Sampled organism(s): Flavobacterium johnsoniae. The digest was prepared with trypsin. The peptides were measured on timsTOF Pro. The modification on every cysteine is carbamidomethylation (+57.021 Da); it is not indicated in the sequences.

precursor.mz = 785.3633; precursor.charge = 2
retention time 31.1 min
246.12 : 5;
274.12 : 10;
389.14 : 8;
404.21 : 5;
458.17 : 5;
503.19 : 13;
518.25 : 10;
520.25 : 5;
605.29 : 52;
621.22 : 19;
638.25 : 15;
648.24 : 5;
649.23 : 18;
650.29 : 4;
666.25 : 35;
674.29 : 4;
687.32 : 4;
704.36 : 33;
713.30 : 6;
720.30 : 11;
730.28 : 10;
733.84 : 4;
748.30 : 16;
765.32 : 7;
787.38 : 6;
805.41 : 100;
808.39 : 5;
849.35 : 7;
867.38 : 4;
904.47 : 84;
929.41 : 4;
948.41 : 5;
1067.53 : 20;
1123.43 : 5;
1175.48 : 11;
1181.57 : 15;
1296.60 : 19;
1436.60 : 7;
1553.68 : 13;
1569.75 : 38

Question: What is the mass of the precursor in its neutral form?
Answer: With 1.00728 as the proton mass, (m/z − 1.00728) × 2 = 1568.712 Da.

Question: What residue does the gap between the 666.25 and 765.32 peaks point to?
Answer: The spacing comes out at 99.07. That corresponds to valine (V), residue mass 99.07.

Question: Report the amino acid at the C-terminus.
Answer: Lysine (K).

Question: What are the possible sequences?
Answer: SWDNYVTVSNADAK
ID confidence: secure

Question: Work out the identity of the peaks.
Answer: 246.12 a2; 274.12 b2; 389.14 b3; 404.21 y4; 503.19 b4; 518.25 y5; 605.29 y6; 648.24 b5-H2O; 649.23 b5-NH3; 666.25 b5; 704.36 y7; 748.30 b6-NH3; 765.32 b6; 787.38 y8-H2O; 805.41 y8; 849.35 b7-NH3; 904.47 y9; 948.41 b8-NH3; 1067.53 y10; 1181.57 y11; 1296.60 y12

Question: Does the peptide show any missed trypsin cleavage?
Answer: No.

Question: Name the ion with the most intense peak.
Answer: The ion at m/z 805.41 is y8, corresponding to the last 8 residues (TVSNADAK), charge 1+.